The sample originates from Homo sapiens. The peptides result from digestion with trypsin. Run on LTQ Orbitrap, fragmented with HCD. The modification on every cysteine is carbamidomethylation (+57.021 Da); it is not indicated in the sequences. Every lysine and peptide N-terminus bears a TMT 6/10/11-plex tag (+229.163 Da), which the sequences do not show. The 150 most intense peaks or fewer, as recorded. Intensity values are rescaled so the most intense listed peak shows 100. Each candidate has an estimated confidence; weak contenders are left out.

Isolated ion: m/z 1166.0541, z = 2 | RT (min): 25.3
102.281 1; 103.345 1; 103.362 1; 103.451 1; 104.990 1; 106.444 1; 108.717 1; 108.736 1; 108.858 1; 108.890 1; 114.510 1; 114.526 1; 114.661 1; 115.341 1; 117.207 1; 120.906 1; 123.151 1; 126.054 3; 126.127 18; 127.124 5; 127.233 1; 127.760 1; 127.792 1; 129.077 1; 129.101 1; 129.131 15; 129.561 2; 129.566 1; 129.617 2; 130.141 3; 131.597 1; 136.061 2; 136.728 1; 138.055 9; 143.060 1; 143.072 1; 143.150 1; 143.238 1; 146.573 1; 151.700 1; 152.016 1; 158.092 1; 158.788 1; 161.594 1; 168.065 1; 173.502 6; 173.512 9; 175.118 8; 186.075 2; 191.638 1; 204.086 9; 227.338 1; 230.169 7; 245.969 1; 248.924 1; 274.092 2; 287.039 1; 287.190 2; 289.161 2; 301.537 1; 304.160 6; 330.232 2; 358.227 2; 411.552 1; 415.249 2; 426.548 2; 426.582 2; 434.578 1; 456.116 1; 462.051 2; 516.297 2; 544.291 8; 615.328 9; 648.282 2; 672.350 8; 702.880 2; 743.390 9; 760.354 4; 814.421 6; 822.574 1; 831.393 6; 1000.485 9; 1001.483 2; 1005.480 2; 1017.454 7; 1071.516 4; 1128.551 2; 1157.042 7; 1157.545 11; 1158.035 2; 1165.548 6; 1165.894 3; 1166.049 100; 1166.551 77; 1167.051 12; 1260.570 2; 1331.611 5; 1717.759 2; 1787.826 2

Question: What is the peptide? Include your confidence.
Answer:
#1 GAGEAGAAGEAGSVGEAGGVNEER	99%

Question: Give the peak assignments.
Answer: 126.127 reporter ion, 127.124 reporter ion, 129.131 reporter ion, 130.141 reporter ion, 158.092 y1-17, 175.118 y1, 230.169 cleaved tag, 287.190 b1, 304.160 y2, 330.232 a2, 358.227 b2, 415.249 b3, 516.297 a4, 544.291 b4, 615.328 b5, 672.350 b6, 743.390 b7, 760.354 y7, 814.421 b8, 831.393 y8, 1000.485 b10, 1001.483 b10 isotope, 1017.454 y10, 1071.516 b11, 1128.551 b12, 1157.042 precursor-18(2+), 1157.545 precursor-17(2+), 1166.049 precursor(2+), 1166.551 precursor(2+) isotope, 1167.051 precursor(2+) 2nd isotope, 1260.570 y13, 1331.611 y14, 1787.826 y20